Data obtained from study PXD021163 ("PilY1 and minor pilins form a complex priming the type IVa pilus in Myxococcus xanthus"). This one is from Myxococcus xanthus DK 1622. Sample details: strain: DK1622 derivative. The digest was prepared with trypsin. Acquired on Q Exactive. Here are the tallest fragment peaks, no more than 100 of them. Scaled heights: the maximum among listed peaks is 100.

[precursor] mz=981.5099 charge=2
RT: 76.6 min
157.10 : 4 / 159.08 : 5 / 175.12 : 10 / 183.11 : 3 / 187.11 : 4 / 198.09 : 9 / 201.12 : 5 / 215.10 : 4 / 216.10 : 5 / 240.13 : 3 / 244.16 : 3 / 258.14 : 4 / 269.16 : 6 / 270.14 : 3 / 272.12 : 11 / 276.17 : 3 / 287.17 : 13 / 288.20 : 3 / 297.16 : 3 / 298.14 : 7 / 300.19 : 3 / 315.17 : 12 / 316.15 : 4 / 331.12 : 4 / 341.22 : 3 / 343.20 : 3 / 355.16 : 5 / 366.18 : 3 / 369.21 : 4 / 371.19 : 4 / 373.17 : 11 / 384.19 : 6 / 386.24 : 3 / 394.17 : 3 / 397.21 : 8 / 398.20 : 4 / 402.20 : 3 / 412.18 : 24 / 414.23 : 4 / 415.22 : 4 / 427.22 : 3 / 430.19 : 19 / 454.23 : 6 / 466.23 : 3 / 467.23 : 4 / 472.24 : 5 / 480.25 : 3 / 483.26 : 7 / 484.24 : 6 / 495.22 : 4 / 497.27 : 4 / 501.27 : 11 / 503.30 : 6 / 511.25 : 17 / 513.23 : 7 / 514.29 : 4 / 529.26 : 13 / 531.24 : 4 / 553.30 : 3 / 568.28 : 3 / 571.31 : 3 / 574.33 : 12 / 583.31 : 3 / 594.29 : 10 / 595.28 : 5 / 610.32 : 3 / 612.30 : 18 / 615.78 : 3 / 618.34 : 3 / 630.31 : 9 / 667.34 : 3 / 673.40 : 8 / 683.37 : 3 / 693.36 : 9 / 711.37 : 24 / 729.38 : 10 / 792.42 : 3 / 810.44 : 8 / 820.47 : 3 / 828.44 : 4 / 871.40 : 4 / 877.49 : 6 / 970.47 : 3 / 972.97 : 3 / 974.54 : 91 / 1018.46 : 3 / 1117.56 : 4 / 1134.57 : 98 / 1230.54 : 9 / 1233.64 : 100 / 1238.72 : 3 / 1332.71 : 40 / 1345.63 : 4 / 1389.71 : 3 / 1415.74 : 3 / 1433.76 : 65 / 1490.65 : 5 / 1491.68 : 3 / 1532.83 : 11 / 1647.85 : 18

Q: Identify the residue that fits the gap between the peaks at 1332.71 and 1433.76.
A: Gap of 101.05 observed, consistent with residue mass 101.05 for threonine (T).

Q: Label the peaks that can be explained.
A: 175.12: y1, 288.20: y2, 503.30: y4, 574.33: y5, 673.40: y6, 820.47: y7, 877.49: y8, 974.54: y9, 1134.57: y10, 1233.64: y11, 1332.71: y12, 1433.76: y13, 1532.83: y14, 1647.85: y15, 159.08: b2, 216.10: b3, 315.17: b4, 430.19: b5, 529.26: b6, 630.31: b7, 729.38: b8, 828.44: b9, 1117.56: y10-NH3, 1415.74: y13-H2O, 198.09: b3-H2O, 297.16: b4-H2O, 412.18: b5-H2O, 511.25: b6-H2O, 612.30: b7-H2O, 711.37: b8-H2O, 810.44: b9-H2O, 970.47: b10-H2O, 287.17: a4, 402.20: a5, 501.27: a6, 157.10: int(GV), 183.11: int(VT-H2O), 187.11: int(VD-CO), 201.12: int(VT), 215.10: int(VD), 240.13: int(TGV-H2O), 258.14: int(TGV), 272.12: int(GVD), 298.14: int(DVT-H2O), 300.19: int(VTV), 316.15: int(DVT), 371.19: int(GVDV), 373.17: int(TGVD), 415.22: int(VDVT)

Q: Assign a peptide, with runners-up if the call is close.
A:
- GTGVDVTVVC(cam)PGFVATNIR, confident